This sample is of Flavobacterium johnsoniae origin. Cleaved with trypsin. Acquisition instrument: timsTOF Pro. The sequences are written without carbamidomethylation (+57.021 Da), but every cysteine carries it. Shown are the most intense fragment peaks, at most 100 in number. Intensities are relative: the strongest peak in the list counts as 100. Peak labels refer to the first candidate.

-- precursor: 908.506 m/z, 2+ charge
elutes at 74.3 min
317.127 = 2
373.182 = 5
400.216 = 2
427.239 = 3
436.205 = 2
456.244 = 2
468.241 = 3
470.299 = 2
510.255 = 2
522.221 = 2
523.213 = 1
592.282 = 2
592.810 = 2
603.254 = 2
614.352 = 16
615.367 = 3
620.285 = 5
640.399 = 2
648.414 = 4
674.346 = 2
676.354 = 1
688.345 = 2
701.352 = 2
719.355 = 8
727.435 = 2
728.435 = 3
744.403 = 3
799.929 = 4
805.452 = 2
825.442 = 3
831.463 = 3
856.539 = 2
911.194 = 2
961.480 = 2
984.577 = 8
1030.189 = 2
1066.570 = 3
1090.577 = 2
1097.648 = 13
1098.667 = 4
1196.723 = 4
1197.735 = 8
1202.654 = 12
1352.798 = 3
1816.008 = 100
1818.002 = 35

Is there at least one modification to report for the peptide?
Modifications to report: none.

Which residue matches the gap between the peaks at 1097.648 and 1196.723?
Measured gap 99.075 versus residue mass 99.068: a match to valine (V).

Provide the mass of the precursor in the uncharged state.
1814.997 Da, which is the difference m/z − 1.00728 multiplied by 2.

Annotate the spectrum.
y(6) = 614.35 | y(7) +I = 727.44 | y(9) +EK = 984.58 | y(10) +L = 1097.65 | y(11) +V = 1196.72 | y(13) +GV = 1352.80 | b(3) +VGC = 317.13 | b(6) +FGV = 620.29 | b(7) +V = 719.36 | b(9) +LE = 961.48 | b(11) +KI = 1202.65 | b(15)++ = 799.93 | b(7)-H2O = 701.35 | parent = 1816.01 | int(VLEK) = 470.30

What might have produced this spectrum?
VGCFGVVLEKIPADLAK
Assignment confidence: 99%